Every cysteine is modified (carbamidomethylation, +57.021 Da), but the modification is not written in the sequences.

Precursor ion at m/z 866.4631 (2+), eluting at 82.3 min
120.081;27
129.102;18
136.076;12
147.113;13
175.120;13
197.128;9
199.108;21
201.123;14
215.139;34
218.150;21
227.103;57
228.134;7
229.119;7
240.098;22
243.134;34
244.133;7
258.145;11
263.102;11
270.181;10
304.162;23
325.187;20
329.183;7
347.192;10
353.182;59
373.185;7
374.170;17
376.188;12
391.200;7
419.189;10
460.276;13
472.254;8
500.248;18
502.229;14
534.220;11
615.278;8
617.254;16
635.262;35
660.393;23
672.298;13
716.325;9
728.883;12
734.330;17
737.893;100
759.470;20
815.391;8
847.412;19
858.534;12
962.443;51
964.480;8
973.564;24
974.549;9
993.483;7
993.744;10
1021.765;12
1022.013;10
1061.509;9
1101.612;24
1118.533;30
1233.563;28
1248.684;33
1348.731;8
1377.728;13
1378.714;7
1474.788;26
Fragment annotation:
- F immonium, 120.081
- y1-18, 129.102
- y1, 147.113
- y2-17, 201.123
- y2, 218.150
- b3, 258.145
- y3-18, 329.183
- y3, 347.192
- internal PEF, 374.170
- y4, 460.276
- internal PEFQ, 502.229
- internal PEFQD, 617.254
- y6, 660.393
- internal PEFQDV, 716.325
- y13-18^2, 728.883
- y13^2, 737.893
- y7, 759.470
- y8, 858.534
- y9, 973.564
- y10, 1101.612
- y11, 1248.684
- y12, 1377.728
- y13, 1474.788
Sequence: SGLPEFQDVVSLLEAK
ID confidence: 0.99
Modifications: none
Precursor mass error: +1.5 ppm
Intensity explained: 40%
Protein: Nuclear pore protein (PSYICH_LOCUS10966, A0A9P0D7K7)
Species: Psylliodes chrysocephalus
Observed mass: 1730.912 Da

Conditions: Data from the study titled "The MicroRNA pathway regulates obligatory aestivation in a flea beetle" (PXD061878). In terms of species, the sample is from Psylliodes chrysocephalus. The sample: material: whole body, adult females (pool of 4). Proteins were cut into peptides with trypsin. Peptides were fragmented with HCD and the spectra were recorded on Q Exactive.